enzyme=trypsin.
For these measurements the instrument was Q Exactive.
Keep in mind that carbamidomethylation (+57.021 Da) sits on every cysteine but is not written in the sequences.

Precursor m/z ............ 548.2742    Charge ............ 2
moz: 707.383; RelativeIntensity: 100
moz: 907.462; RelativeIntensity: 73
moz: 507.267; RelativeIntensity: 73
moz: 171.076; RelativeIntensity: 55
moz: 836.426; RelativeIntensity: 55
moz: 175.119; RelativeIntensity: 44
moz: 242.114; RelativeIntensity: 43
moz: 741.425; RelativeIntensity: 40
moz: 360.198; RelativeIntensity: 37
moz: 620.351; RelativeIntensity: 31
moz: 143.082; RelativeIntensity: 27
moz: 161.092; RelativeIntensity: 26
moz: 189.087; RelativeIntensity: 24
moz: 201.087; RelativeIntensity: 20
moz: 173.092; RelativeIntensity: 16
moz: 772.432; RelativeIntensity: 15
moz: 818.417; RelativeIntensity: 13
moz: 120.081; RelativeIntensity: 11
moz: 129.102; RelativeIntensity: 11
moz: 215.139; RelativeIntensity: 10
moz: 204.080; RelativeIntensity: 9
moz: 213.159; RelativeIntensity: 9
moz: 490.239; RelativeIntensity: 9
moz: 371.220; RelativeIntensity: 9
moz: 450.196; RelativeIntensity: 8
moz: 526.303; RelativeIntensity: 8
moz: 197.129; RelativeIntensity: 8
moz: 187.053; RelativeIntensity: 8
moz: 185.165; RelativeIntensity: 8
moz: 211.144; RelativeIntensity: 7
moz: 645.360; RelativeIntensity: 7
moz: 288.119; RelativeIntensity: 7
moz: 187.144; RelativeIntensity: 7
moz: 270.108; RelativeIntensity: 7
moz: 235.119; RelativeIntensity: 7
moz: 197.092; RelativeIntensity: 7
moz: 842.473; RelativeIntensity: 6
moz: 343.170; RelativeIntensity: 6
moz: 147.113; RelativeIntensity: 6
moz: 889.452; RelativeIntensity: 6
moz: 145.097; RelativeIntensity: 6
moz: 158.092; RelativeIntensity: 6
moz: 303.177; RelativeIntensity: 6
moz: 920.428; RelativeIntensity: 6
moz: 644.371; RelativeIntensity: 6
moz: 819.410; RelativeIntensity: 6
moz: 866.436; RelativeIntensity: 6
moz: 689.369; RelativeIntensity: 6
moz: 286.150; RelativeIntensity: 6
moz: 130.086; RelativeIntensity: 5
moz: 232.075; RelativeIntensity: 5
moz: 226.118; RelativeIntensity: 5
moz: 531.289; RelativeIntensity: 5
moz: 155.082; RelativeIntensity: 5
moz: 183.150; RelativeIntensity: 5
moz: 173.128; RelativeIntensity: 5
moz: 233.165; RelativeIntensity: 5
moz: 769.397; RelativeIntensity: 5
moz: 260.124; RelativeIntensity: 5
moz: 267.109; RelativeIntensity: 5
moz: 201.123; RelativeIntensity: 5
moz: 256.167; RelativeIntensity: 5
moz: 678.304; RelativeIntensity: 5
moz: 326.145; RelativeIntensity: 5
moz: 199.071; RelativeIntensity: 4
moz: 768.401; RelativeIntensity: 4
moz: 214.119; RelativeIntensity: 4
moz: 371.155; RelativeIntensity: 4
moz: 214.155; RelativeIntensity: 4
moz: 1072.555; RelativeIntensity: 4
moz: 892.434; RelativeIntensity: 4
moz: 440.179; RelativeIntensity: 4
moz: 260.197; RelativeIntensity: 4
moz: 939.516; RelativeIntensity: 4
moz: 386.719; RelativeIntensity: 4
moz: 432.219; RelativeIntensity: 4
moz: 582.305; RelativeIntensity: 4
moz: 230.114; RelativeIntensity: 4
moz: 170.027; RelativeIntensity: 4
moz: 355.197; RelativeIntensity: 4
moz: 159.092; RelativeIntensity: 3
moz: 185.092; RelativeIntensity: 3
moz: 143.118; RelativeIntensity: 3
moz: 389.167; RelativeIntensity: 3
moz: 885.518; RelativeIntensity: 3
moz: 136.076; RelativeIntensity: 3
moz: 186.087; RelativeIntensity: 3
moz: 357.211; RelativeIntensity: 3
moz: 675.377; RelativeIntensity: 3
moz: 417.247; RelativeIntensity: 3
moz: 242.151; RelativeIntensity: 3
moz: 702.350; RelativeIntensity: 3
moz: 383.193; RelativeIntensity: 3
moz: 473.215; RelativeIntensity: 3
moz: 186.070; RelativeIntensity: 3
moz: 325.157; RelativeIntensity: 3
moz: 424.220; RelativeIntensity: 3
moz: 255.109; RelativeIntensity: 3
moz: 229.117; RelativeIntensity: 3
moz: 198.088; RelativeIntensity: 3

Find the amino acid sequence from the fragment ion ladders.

Precursor m/z = 548.2742, charge = 2+, neutral mass = 1094.534 Da.

Here is the y series, read from the C-terminus and starting from water plus a proton (19.018):
y1 175.119: +156.101 = R
y2 303.177: +128.058 = Q
y3 360.198: +57.021 = G
y4 507.267: +147.069 = F
y5 620.351: +113.084 = L/I
y6 707.383: +87.032 = S
y7 836.426: +129.043 = E
y8 907.462: +71.036 = A
Subtract the last y ion from the whole peptide (MH+): 188.08 = a gap that may be G + M, or S + T (this step gives no order)

b series (read from the N-terminus; start 1.007, a proton):
b2 189.087: +188.080 = a gap that may be G + M, or S + T (this step gives no order)
b3 260.124: +71.037 = A
b4 389.167: +129.043 = E

Partial sequence: {188.080}AESLFGQR. Mass does not tell L from I, so L stands for either.

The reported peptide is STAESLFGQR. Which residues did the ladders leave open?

Gap 188.080 -> ST (188.080)
Whole peptide: calculated 1094.536 Da, measured 1094.534.

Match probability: 99%
Interpreted peaks: 120.081 [imm(F)], 145.097 [internal TA-CO], 155.082 [internal TA-H2O], 158.092 [y1-NH3], 161.092 [a2], 171.076 [b2-H2O], 173.092 [internal TA], 173.128 [internal SL-CO], 175.119 [y1], 186.087 [internal GQ], 189.087 [b2], 201.087 [internal AE], 201.123 [internal SL], 242.114 [b3-H2O], 260.124 [b3], 270.108 [internal AES-H2O], 286.150 [y2-NH3], 288.119 [internal AES], 303.177 [y2], 343.170 [y3-NH3], 360.198 [y3], 371.155 [b4-H2O], 389.167 [b4], 490.239 [y4-NH3], 507.267 [y4], 620.351 [y5], 689.369 [y6-H2O], 707.383 [y6], 818.417 [y7-H2O], 819.410 [y7-H2O M+1], 836.426 [y7], 889.452 [y8-H2O], 907.462 [y8]